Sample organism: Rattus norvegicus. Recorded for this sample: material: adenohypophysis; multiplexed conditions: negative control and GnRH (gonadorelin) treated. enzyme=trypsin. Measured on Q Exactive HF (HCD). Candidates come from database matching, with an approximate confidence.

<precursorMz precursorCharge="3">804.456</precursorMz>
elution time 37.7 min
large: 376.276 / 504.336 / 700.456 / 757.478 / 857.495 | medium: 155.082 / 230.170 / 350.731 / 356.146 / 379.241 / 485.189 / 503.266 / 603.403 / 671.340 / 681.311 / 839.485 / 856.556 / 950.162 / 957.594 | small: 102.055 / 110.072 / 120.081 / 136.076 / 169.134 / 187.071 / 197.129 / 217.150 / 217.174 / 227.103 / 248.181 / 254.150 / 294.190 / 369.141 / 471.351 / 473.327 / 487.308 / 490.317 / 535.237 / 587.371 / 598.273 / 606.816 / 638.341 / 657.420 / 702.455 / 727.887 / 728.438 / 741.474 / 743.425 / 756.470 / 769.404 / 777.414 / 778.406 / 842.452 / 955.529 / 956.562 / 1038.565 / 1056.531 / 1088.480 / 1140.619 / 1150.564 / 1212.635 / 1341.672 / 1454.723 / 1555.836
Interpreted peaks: 376.276 (y1 +K(tmt)); 504.336 (y2 +Q); 603.403 (y3 +V); 700.456 (y4 +P); 350.731 (y4²⁺); 757.478 (y5 +G); 379.241 (y5²⁺); 957.594 (y7 +TV); 956.562 (y13²⁺); 857.495 (b6); 1212.635 (b9 +PEE); 606.816 (b9²⁺); 1341.672 (b10 +E); 671.340 (b10²⁺); 727.887 (b11²⁺ +I); 778.406 (b12²⁺ +T); 487.308 (y2-NH3); 369.141 (b4-H2O); 839.485 (b6-H2O); 769.404 (b12-H2O²⁺); 102.055 (a1); 155.082 (int GP); 169.134 (int PV-CO); 187.071 (int GE); 197.129 (int PV); 227.103 (int PE); 254.150 (int VGP); 356.146 (int PEE); 471.351 (int LK(tmt)); 485.189 (int PEEE); 598.273 (int PEEEI); 230.170 (intact tag)
Putative IDs: {"EAGELK(tmt)PEEEITVGPVQK(tmt)": 0.99}
Mods: a TMT 6/10/11-plex tag on K6 and a TMT 6/10/11-plex tag on K18; Calculated mass: 2410.3361 Da; Intensity explained: 73%; Bond coverage: 11 of 17; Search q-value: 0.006; Organism: Rattus norvegicus; Precursor neutral mass: 2410.346 Da; Stretches of unproven order: E1-L5, P7-E9